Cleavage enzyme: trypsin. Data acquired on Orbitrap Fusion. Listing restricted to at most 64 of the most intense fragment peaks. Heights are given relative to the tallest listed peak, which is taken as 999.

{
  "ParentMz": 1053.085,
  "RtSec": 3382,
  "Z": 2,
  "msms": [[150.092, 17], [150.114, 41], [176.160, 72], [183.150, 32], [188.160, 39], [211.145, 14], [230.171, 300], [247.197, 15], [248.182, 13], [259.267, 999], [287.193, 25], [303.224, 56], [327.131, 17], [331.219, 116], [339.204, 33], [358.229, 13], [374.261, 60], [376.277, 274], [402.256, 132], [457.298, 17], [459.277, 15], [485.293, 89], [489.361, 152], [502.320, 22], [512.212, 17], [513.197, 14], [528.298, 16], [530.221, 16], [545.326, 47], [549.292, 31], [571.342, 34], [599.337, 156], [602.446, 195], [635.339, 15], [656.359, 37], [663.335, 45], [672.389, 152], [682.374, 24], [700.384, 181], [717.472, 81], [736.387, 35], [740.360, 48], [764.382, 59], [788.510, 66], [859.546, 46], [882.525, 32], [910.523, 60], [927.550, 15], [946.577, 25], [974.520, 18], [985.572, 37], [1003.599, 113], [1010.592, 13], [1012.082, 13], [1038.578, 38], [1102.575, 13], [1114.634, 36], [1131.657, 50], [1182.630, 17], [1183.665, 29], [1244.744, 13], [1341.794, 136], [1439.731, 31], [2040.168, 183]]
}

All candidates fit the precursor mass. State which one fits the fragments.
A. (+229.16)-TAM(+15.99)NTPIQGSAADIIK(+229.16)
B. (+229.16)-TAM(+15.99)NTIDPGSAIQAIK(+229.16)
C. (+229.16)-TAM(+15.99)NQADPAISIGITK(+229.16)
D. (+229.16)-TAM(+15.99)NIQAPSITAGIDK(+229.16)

Selected: A, (+229.16)-TAM(+15.99)NTPIQGSAADIIK(+229.16). Matched b and y ions by option: 18 for A, 8 for B, 5 for C and 6 for D.

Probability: 0.99
Peak assignments: 376.277 y1 | 489.361 y2 | 602.446 y3 | 717.472 y4 | 788.510 y5 | 859.546 y6 | 946.577 y7 | 1003.599 y8 | 1131.657 y9 | 1244.744 y10 | 1341.794 y11 | 331.219 b1 | 402.256 b2 | 549.292 b3 | 663.335 b4 | 764.382 b5 | 974.520 b7 | 1102.575 b8 | 1114.634 y9-NH3 | 485.293 b3-CH4SO | 599.337 b4-CH4SO | 700.384 b5-CH4SO | 910.523 b7-CH4SO | 1038.578 b8-CH4SO | 1182.630 b10-CH4SO | 1439.731 b13-CH4SO | 303.224 a1 | 374.261 a2 | 635.339 a4 | 736.387 a5 | 339.204 PIQ internal | 230.171 cleaved tag